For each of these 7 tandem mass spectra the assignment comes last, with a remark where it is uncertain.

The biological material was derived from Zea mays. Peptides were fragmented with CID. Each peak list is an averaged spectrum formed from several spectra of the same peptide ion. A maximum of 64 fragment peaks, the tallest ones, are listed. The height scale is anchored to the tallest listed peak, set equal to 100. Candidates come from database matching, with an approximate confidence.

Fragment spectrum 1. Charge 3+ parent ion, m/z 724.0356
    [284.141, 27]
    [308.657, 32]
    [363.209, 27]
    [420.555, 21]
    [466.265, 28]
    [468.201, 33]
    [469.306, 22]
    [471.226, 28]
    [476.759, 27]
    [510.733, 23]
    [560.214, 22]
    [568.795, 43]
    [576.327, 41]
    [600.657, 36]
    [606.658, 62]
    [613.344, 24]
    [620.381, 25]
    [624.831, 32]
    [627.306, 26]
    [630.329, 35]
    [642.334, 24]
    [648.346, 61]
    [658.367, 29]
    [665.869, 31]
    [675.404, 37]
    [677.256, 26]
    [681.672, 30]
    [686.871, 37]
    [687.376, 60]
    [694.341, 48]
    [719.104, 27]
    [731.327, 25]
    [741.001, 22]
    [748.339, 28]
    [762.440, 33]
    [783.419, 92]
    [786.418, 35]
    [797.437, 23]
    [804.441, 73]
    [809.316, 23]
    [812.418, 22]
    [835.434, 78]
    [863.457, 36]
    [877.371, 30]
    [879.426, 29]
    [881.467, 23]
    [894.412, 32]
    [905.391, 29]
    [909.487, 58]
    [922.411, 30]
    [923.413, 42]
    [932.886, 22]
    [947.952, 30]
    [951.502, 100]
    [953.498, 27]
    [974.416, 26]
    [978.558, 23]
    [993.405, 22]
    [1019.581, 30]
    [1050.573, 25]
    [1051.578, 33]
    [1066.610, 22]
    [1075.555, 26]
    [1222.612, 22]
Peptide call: LFGMMNDLPTVFEVVSSGVK
ID confidence: high
Mods: none
Ion assignments: y6 576.327, y12++ 624.831, y7-NH3 658.367, y7 675.404, b6-NH3 677.256, y8-H2O 786.418, y8 804.441, b7 809.316, a8 894.412, b8-NH3 905.391, b8 922.411, y9 951.502, y10 1050.573, y10 M+1 1051.578

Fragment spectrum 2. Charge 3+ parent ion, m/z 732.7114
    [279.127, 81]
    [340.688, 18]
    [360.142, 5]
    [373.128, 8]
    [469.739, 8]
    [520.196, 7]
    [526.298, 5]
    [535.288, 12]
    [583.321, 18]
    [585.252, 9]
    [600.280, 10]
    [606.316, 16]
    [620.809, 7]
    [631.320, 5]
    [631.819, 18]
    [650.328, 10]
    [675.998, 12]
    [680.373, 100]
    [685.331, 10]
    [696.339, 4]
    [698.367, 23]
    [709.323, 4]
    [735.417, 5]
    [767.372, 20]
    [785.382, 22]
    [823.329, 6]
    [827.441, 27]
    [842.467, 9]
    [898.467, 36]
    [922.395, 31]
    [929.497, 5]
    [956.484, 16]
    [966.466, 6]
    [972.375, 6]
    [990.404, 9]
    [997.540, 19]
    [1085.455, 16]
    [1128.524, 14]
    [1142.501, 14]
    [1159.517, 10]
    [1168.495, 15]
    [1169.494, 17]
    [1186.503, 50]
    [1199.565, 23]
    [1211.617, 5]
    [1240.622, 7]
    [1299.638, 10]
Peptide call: IGHVQYSLVAGDEFPGHTLR
ID confidence: very high
Mods: none
Ion assignments: y6++ 340.688, internal-AGDE 373.128, y8-H2O++ 469.739, y4 526.298, b5 535.288, y5 583.321, y11++ 600.280, b12++ 620.809, y18+++ 675.998, y6 680.373, b13++ 685.331, b7-H2O 767.372, b7 785.382, y7 827.441, b8 898.467, y8 956.484, b9 997.540, y10 1128.524, y11 1199.565, b12 1240.622

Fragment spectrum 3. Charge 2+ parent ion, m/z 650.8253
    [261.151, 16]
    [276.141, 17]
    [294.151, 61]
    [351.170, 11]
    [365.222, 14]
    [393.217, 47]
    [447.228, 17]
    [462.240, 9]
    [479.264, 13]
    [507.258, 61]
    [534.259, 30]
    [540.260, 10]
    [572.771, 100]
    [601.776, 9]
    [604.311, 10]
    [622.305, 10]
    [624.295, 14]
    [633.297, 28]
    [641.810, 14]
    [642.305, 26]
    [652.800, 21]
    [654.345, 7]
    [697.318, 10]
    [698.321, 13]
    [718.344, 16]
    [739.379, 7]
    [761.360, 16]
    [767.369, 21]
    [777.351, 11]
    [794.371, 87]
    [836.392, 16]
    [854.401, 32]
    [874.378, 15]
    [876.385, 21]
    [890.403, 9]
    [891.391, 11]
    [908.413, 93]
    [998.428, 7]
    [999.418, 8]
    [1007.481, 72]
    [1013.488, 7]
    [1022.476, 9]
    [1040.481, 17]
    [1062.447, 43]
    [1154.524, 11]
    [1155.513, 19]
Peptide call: GVHVNPYSWNK
ID confidence: very high
Mods: none
Ion assignments: y2 261.151, b3-H2O 276.141, b3 294.151, internal-HVN 351.170, a4 365.222, b4 393.217, y3 447.228, a5 479.264, b5 507.258, y4 534.259, y9++ 572.771, b6 604.311, y10++ 622.305, precursor-H2O++ 641.810, precursor-NH3++ 642.305, y5 697.318, a7 739.379, b7 767.369, y6-NH3 777.351, y6 794.371, b8-H2O 836.392, b8 854.401, y7-H2O 890.403, y7-NH3 891.391, y7 908.413, y8 1007.481, b9-H2O 1022.476, b9 1040.481, b10 1154.524

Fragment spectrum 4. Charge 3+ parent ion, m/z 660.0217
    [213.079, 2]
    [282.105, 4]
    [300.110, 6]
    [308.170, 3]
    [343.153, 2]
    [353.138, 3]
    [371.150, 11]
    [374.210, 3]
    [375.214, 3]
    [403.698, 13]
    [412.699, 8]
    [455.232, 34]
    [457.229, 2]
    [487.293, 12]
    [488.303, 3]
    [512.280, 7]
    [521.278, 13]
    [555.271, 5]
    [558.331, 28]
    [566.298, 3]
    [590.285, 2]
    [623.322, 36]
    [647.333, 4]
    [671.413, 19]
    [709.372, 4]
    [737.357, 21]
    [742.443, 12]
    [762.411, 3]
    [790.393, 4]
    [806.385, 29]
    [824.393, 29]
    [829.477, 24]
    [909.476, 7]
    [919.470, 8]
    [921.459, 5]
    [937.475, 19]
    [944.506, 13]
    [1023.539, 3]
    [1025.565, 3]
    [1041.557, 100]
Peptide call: HAVFPANSLPDSALALAQR
ID confidence: very high
Mods: none
Ion assignments: internal-PDS-H2O 282.105, internal-PDS 300.110, b3 308.170, internal-PDSA 371.150, y3 374.210, b8-H2O++ 403.698, b8++ 412.699, b4 455.232, y4 487.293, y4 M+1 488.303, y10-H2O++ 512.280, y10++ 521.278, internal-PDSALA 555.271, y5 558.331, b6 623.322, y6 671.413, a7 709.372, b7 737.357, y7 742.443, y15++ 762.411, b8-H2O 806.385, b8 824.393, y8 829.477, a9 909.476, b9-H2O 919.470, b9 937.475, y9 944.506, y10-H2O 1023.539, y10 1041.557

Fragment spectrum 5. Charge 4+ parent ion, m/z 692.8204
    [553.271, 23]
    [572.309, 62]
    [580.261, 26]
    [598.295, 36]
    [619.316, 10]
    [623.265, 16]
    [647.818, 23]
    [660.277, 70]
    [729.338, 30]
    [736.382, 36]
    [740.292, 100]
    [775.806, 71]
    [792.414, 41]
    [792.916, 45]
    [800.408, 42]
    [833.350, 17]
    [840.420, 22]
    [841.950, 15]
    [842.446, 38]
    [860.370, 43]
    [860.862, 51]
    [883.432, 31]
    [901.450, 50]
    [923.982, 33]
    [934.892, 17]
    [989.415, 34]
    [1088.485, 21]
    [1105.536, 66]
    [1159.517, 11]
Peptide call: KGSIWPMTFGLAC[Carbamidomethyl]C[Carbamidomethyl]AVEMMHAGASR
ID confidence: very high
Mods: carbamidomethylation on C13 and carbamidomethylation on C14
Ion assignments: b10++ 553.271, b5 572.309, y11++ 580.261, y6 598.295, y17+++ 623.265, y12++ 660.277, y7 729.338, y13++ 740.292, y14++ 775.806, b7 800.408, y8 860.370, y16++ 860.862, b8-H2O 883.432, b8 901.450, y9 989.415, y10 1088.485, b10 1105.536, y11 1159.517

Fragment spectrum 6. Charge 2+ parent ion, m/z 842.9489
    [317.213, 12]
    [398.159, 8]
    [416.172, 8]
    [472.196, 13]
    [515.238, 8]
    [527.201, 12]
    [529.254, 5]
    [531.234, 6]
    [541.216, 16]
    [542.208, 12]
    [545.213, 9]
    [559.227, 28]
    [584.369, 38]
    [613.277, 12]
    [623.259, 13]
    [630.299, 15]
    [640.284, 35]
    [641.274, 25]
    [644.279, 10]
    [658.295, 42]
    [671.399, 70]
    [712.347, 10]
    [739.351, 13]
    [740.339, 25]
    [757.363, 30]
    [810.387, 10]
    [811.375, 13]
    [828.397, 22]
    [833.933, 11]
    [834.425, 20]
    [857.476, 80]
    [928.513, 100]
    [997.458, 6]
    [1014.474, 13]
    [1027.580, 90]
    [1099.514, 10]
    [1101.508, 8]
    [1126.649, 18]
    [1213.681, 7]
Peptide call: LEDNSVVAWSPAVVAK
ID confidence: very high
Mods: none
Ion assignments: y3 317.213, internal-DNSV 416.172, b4 472.196, a5 531.234, b5-H2O 541.216, b5 559.227, y6 584.369, a6 630.299, b6-H2O 640.284, b6-NH3 641.274, b6 658.295, y7 671.399, b7-H2O 739.351, b7-NH3 740.339, b7 757.363, b8-H2O 810.387, b8-NH3 811.375, b8 828.397, precursor-H2O++ 833.933, precursor-NH3++ 834.425, y8 857.476, y9 928.513, b9-NH3 997.458, b9 1014.474, y10 1027.580, b10 1101.508, y11 1126.649, y12 1213.681

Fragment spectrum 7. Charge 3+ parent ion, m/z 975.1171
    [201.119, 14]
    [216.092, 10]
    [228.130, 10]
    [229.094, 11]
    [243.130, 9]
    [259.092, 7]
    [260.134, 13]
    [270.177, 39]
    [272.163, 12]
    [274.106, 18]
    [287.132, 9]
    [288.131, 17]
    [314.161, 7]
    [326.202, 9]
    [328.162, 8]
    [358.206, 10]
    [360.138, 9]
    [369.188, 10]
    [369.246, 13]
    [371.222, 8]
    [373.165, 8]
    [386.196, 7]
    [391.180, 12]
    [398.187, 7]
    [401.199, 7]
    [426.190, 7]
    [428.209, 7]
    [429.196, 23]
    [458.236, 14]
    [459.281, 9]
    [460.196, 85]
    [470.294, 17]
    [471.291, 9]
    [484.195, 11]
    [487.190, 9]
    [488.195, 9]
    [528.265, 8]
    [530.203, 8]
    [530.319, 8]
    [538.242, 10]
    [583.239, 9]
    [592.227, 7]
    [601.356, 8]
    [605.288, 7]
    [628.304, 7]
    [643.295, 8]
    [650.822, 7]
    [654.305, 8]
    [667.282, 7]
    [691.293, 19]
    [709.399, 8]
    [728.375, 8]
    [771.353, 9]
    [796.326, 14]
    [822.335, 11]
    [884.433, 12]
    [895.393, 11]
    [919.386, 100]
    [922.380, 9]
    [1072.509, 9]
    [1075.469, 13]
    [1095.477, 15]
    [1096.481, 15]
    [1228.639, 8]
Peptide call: IEDAVDGAISWLDSN[Deamidated]QLAEVEEFEDK
ID confidence: low
Other contenders: IEDAVDGAISWLDSNQ[Deamidated]LAEVEEFEDK - very low
The peaks do not settle the modification site.
Source protein: Heat shock 70 kDa protein (HSP70, P11143)
Ion assignments (best match): b2 243.130, y3-H2O 373.165, y3 391.180, a4 401.199, b4 429.196, b5 528.265, y4 538.242, b6 643.295, y5 667.282, b8 771.353, y6 796.326, b9 884.433, y7 895.393, y9 1095.477, y9 M+1 1096.481